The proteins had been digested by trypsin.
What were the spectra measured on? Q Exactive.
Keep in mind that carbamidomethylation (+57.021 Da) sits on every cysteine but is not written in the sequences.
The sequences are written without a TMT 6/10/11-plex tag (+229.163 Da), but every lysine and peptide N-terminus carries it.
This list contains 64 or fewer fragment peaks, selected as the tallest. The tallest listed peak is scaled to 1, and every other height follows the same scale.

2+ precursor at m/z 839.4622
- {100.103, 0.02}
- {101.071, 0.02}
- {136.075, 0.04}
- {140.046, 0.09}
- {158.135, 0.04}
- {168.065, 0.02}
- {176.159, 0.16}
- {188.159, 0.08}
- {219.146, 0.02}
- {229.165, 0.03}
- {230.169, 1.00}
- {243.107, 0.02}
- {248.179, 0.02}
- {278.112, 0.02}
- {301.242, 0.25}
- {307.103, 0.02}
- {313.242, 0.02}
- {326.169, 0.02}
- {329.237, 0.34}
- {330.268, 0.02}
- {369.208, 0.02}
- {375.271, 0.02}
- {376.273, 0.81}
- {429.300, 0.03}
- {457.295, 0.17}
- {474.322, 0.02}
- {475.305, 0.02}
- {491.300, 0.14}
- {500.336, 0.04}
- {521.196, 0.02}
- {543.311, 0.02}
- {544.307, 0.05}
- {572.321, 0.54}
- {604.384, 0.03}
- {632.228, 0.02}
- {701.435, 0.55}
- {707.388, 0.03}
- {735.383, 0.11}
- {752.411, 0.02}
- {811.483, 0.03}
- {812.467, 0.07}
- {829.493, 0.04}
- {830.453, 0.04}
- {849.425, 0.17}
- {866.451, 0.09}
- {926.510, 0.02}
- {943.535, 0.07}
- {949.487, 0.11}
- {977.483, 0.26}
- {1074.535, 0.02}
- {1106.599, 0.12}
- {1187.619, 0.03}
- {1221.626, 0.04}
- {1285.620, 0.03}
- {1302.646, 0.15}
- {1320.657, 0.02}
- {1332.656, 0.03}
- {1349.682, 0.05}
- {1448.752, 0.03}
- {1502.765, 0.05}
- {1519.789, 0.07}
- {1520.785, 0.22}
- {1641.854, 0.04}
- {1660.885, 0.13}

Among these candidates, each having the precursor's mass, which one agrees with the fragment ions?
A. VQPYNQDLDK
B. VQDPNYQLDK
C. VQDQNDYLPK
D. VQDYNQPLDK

D

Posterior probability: 0.99
Fragment assignments:
ion	m/z
imm. Q	101.071
imm. Y	136.075
cleaved tag	230.169
NQ internal	243.107
YN internal	278.112
a1	301.242
PLD internal	326.169
b1	329.237
y1	376.273
a2	429.300
b2	457.295
y2	491.300
QDYN internal	521.196
b3	572.321
y3	604.384
y4	701.435
a4	707.388
b4	735.383
y5-18	811.483
y5-17	812.467
y5	829.493
prec-18^2	830.453
b5	849.425
y6-17	926.510
y6	943.535
a6	949.487
b6	977.483
b7	1074.535
y7	1106.599
b8	1187.619
y8	1221.626
b9-17	1285.620
b9	1302.646
y9-17	1332.656
y9	1349.682